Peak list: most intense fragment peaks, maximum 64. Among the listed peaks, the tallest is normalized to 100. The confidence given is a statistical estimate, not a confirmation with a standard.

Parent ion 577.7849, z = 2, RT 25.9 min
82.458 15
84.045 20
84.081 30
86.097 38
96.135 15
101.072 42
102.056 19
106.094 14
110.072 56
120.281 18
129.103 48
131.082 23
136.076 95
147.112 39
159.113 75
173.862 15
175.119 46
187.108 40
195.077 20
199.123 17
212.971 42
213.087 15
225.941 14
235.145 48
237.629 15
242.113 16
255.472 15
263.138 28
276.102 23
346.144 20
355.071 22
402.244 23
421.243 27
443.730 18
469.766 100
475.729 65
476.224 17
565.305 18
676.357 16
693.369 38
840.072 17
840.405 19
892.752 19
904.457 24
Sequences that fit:
* SVQM[Oxidation]QYNLR - 99%
Monoisotopic mass: 1153.5550 Da; Precursor error: +0.2 ppm; Explained intensity: 37%; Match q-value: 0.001; Source protein: Aspartate--tRNA ligase, mitochondrial (DARS2, A6QPU5); Protein positions: 177-185; Protein's organism: Bos taurus; Precursor neutral mass: 1153.555 Da; Order not shown by the fragments: S1-V2, N7-L8
Assigned peaks:
  84.045 Q-NH3 immonium
  86.097 L/I immonium
  101.072 Q immonium
  136.076 Y immonium
  159.113 a2
  175.119 y1
  187.108 b2
  402.244 y3
  476.224 y7-NH3^2+
  565.305 y4
  693.369 y5
  840.405 y6
  904.457 y7-CH4SO

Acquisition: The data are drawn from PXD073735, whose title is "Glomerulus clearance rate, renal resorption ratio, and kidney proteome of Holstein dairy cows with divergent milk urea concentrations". Organism(s): Bos taurus. Sample conditions: strain: German Holstein; material: kidney cortex and medulla; medium: total mixed ration, 15% crude protein. Proteolysis: trypsin. Data acquired on Q Exactive HF.